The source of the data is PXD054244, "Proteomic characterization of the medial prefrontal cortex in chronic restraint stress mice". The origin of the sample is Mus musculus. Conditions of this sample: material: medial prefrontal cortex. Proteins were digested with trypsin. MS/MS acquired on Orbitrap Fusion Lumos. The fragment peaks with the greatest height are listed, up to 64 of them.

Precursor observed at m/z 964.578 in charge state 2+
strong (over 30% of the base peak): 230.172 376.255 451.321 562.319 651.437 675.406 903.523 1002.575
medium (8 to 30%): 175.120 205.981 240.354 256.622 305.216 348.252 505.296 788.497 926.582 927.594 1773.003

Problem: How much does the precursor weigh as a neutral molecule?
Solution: (m/z − 1.00728) × 2 = 1927.141 Da.

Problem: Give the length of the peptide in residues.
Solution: It has 12 residues.

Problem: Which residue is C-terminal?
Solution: Lysine [K].

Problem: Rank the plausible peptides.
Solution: [TMTpro]-AEGILDVFQTVK[TMTpro] - almost certain

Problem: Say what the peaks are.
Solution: 305.216 intact tag; 348.252 a1; 376.255 b1; 451.321 y1; 505.296 b2; 562.319 b3; 651.437 y3; 675.406 b4; 788.497 b5; 903.523 b6; 926.582 y5; 1002.575 b7

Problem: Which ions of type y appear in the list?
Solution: y1, y3 and y5.